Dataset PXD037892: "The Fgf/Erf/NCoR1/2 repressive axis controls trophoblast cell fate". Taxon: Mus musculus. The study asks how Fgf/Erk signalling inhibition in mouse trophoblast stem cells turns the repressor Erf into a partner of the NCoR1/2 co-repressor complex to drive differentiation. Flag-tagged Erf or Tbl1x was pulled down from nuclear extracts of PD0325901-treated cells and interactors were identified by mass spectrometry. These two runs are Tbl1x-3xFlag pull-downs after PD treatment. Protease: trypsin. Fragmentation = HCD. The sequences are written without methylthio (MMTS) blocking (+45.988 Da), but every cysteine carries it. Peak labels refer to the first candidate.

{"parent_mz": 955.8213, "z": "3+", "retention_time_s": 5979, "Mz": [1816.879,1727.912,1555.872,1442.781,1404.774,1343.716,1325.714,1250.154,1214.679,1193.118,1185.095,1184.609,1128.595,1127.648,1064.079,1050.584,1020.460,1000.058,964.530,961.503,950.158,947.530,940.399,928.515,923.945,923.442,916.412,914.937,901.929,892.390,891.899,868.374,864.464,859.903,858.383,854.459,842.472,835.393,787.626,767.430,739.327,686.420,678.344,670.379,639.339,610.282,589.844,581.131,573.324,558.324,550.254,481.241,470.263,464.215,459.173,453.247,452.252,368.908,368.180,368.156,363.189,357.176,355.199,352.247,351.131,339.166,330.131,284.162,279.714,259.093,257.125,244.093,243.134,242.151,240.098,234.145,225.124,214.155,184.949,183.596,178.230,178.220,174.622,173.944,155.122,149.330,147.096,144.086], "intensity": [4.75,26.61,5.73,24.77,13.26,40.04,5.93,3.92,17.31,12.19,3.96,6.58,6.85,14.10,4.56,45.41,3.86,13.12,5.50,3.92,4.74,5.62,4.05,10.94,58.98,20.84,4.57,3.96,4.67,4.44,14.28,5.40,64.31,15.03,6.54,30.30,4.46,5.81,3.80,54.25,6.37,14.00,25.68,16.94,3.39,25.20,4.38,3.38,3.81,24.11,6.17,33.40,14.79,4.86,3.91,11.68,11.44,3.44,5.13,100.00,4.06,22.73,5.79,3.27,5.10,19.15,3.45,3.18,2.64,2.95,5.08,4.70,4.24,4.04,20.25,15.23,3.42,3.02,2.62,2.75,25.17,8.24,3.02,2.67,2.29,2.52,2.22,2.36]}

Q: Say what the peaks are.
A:
234.15 → y_2 +SK
363.19 → y_3 +E
573.32 → y_5 +PI
670.38 → y_6 +P
767.43 → y_7 +P
854.46 → y_8 +S
1050.58 → y_10 +PV
589.84 → y_11++ +K
1404.77 → y_13 +PE
1727.91 → y_16 +PPE
864.46 → y_16++
928.52 → y_17++ +K
1064.08 → y_20++ +EAA
1128.60 → y_21++ +E
1193.12 → y_22++ +E
240.10 → b_2 +(pyro)-QQ
368.16 → b_3 +Q
481.24 → b_4 +L
610.28 → b_5 +E
739.33 → b_6 +E
868.37 → b_7 +E
1184.61 → y_22-NH3++
351.13 → b_3-NH3
464.22 → b_4-NH3
835.39 → b_15-H2O++
453.25 → a_4
950.16 → precursor-NH3+++
214.16 → int(QL-CO)
225.12 → int(LE-H2O)
242.15 → int(QL)
243.13 → int(LE)
257.13 → int(QQ)
259.09 → int(EE)
284.16 → int(PVS)
330.13 → int(EEA)
355.20 → int(PEK)
452.25 → int(KPPE)
459.17 → int(EEEA)
550.25 → int(PPEPE)
678.34 → int(PPEPEK)

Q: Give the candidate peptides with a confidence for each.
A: (pyro)-QQQLEEEAAKPPEPEKPVSPPPIESK
Confidence: very high, 99%

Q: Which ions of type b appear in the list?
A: b2, b3, b4, b5, b6 and b7.

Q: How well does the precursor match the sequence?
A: Referenced to the computed m/z of 955.8221, the error is -0.8 ppm.

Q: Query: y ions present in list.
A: y2, y3, y5, y6, y7, y8, y10, y11, y13, y16, y17, y20, y21 and y22.